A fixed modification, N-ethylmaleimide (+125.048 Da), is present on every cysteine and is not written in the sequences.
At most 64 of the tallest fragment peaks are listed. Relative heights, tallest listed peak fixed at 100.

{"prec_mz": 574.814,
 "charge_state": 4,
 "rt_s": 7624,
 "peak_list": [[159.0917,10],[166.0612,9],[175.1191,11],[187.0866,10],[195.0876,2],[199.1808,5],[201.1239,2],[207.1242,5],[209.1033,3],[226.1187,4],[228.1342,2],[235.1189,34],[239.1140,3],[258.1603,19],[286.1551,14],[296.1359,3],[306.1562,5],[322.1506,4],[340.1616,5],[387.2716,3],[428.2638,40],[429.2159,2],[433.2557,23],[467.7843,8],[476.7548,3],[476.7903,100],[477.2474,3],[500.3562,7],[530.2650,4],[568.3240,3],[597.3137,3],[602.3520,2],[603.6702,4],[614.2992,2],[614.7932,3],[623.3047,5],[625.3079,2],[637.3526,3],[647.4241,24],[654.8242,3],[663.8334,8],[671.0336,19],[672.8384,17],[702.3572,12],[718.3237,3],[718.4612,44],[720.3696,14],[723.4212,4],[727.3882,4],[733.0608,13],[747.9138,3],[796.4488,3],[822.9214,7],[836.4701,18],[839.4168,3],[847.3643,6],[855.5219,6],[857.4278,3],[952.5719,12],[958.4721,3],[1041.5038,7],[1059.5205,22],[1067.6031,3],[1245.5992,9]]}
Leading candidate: VWTTHPEHLKDPHAFLVLR (confident, 99%)
Chemical formula: C108H162N30O26
Monoisotopic mass: 2295.2277 Da
Explained intensity: 72%
Bond coverage: 14 of 18
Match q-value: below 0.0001
Observed mass: 2295.227 Da
Residues whose order the peaks leave open: P6-E7, H8-K10, V17-L18
Marked peaks: y1 (175.12) | y3 (387.27) | y4 (500.36) | y5 (647.42) | y6 (718.46) | y7 (855.52) | y7^2 (428.26) | y8 (952.57) | y8^2 (476.79) | y9 (1067.60) | y12^2 (723.42) | y14^2 (836.47) | y15^3 (603.67) | y16^3 (637.35) | y17^3 (671.03) | y18^3 (733.06) | b2 (286.16) | b5 (625.31) | b11^2 (672.84) | b11-18^2 (663.83) | a2 (258.16) | a5 (597.31) | HP-28 internal (207.12) | HA internal (209.10) | HP internal (235.12) | TH internal (239.11) | PHA internal (306.16) | TTH-18 internal (322.15) | TTH internal (340.16) | PEHL internal (477.25) | PEHLKD internal (720.37) | imm. W (159.09)

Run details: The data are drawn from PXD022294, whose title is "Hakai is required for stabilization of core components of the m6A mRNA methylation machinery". The specimen is from Drosophila melanogaster. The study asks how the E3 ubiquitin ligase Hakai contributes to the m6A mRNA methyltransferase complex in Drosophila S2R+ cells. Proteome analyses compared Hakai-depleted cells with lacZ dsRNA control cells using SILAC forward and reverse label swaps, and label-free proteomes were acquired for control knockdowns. Sample conditions: strain: S2R+; material: cells; genotype: control knockdown (lacZ dsRNA). Peptides were produced with trypsin as the protease. Spectra were recorded on Q Exactive Plus using HCD fragmentation.